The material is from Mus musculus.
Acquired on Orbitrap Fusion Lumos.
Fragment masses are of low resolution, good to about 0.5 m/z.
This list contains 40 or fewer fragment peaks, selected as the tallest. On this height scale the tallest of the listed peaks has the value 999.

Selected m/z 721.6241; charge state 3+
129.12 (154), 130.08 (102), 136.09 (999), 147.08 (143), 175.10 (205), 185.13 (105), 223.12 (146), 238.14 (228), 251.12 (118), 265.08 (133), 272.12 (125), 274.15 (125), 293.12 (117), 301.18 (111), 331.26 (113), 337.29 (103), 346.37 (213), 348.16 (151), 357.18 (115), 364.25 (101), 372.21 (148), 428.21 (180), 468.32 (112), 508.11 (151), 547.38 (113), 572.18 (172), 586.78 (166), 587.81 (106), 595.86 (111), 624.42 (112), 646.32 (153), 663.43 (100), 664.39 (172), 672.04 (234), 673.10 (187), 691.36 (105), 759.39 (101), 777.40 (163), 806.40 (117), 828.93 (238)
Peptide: EYAYHIPSSLDGS[+79.9663]PHSS[+79.9663]R (very weak, 35%); else EYAYHIPSSLDGS[+79.9663]PHS[+79.9663]SR (very weak, 25%); else EYAYHIPSS[+79.9663]LDGSPHSS[+79.9663]R (very weak, 10%); else EYAYHIPS[+79.9663]SLDGSPHSS[+79.9663]R (very weak, 10%); else other (very weak, 20%)
The site of the modification is ambiguous.
Precursor neutral mass: 2161.850 Da
Fragment ions (best match):
m/z 136.09: immonium Y
m/z 175.10: y1
m/z 265.08: a2
m/z 293.12: b2
m/z 331.26: y3-98
m/z 364.25: b3
m/z 468.32: y4-98
m/z 646.32: b5-18 or y5-17
m/z 663.43: y5
m/z 664.39: b5
m/z 759.39: b6-18
m/z 777.40: b6